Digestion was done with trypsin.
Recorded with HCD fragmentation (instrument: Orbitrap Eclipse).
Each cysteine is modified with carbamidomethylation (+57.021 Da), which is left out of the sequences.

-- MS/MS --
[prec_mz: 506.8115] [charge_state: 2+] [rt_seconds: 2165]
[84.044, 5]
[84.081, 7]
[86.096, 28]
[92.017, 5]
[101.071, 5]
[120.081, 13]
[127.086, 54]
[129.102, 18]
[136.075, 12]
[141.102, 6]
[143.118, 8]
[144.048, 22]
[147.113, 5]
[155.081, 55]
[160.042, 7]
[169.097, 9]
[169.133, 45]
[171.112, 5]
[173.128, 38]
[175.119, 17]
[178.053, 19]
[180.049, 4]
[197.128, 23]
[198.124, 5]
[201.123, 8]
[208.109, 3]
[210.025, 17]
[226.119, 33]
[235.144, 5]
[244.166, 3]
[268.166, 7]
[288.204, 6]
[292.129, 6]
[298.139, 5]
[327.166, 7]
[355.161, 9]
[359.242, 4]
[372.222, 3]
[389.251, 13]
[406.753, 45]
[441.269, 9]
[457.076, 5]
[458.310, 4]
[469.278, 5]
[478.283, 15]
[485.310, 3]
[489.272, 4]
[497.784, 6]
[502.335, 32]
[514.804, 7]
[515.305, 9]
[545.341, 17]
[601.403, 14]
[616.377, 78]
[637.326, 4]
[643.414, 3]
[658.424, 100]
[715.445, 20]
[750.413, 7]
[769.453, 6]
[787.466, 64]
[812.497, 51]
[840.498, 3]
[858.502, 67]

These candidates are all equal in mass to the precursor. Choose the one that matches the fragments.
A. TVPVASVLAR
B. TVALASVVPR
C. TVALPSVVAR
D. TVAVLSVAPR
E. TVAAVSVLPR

TVPVASVLAR (A).

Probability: 0.99
Peak labels: y6+ = 616.377 | y8+ = 812.497 | y8++ = 406.753 | a2+ = 173.128 | imm. L/I = 86.096 | y7+ = 715.445 | y1+ = 175.119 | y5+ = 545.341 | b2+ = 201.123 | internal PVA = 268.166 | y3+ = 359.242 | y4+ = 458.310
Apparently also in the isolation window: GPAEGVLTLR (2+), giving b2+ = 155.081 | b3+ = 226.119 | y2+ = 288.204 | b4+ = 355.161 | y3+ = 389.251 | y4+ = 502.335 | y5+ = 601.403 | y6+ = 658.424 | y7+ = 787.466 | y8+ = 858.502